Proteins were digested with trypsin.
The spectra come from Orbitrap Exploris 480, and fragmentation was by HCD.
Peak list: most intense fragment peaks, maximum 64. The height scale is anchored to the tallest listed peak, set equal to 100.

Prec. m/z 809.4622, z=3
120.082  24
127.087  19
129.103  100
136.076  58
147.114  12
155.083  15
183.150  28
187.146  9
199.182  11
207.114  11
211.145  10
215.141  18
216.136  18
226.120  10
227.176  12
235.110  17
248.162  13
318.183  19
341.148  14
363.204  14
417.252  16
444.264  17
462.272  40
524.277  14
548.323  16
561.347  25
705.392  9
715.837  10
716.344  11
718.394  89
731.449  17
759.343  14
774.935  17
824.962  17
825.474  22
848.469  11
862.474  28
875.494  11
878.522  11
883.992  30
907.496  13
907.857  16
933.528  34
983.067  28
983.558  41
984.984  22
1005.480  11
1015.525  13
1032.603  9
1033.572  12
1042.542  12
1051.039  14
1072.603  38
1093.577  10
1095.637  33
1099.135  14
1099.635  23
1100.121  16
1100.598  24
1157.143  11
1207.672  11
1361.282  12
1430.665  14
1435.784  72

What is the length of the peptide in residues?
21 residues in total.

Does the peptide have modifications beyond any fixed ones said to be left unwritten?
None to report.

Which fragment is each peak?
y1 at 147.11; y2 at 248.16; y9 at 1095.64; y9^2 at 548.32; y12 at 1435.78; y12^2 at 718.39; y13^2 at 774.94; y14^2 at 848.47; y15^2 at 883.99; y16^2 at 933.53; y17^2 at 983.07; y18^2 at 1032.60; b2 at 235.11; b3 at 363.20; b4 at 462.27; b5 at 561.35; b7 at 731.45; b8 at 878.52; b18^2 at 1033.57; y1-H2O at 129.10; y10-NH3 at 1207.67; b4-H2O at 444.26; a2 at 207.11; internal IP-CO at 183.15; internal TL-CO at 187.15; internal IP at 211.15; internal TL at 215.14; internal SK at 216.14; internal VAF at 318.18; internal PNE at 341.15; internal VVAF at 417.25; imm F at 120.08

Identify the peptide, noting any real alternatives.
FSKVVVAFIPNEPPRWPTLTK [very high]